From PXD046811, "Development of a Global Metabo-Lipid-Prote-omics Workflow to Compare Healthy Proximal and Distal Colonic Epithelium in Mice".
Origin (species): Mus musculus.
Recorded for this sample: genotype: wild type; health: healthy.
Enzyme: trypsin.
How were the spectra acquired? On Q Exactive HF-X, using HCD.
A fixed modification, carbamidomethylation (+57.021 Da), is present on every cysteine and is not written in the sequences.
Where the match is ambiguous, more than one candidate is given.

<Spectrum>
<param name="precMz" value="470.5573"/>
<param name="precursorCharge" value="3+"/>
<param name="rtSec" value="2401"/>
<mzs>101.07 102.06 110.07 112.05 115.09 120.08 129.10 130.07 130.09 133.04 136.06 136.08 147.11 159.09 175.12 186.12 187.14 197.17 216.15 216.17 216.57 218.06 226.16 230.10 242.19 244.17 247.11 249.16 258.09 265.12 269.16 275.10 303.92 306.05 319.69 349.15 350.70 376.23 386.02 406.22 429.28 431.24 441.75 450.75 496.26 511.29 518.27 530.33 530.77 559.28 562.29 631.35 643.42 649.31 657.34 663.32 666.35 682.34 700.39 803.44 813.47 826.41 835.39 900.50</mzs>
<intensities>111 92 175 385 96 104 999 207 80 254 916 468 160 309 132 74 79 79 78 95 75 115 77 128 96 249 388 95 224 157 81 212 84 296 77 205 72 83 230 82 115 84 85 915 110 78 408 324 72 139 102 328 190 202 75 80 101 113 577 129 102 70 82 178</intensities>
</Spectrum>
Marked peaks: y1 at 147.11, y2 at 244.17, y4 at 429.28, y5 at 530.33, y6 at 643.42, y7 at 803.44, y8 at 900.50, y8^2+ at 450.75, y9^2+ at 530.77, y10^2+ at 559.28, y1-H2O at 129.10, y1-NH3 at 130.09, y2-H2O at 226.16, y8-H2O^2+ at 441.75, b2-H2O at 275.10, a1 at 102.06, a2 at 265.12, int. PCITGK at 657.34, imm(C(cam)) at 133.04, imm(Y) at 136.08
Putative IDs:
1. EYGCPCITGKPK, probability 99%
Monoisotopic mass: 1408.6479 Da
Precursor error: +1.5 ppm
Explained intensity: 40%
Bonds covered: 9 of 11
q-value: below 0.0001